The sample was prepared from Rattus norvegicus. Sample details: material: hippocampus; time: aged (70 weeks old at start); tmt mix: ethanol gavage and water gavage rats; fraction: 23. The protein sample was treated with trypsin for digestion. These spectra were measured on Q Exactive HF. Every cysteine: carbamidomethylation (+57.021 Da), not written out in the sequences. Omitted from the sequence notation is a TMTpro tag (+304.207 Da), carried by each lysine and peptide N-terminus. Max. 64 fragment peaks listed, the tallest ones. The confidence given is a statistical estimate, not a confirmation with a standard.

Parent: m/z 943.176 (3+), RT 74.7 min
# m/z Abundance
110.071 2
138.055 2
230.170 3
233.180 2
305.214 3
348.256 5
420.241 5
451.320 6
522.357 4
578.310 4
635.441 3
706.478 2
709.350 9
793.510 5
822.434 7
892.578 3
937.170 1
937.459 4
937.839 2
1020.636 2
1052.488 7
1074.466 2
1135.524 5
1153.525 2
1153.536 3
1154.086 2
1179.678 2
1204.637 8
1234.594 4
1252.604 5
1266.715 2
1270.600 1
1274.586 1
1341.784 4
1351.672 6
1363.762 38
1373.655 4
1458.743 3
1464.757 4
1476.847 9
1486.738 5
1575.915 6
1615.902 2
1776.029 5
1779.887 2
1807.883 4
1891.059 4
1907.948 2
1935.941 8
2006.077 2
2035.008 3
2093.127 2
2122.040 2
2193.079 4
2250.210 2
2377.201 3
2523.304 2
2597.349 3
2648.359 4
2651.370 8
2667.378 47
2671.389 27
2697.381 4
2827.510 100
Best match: no confident match
Neutral mass: 2826.506 Da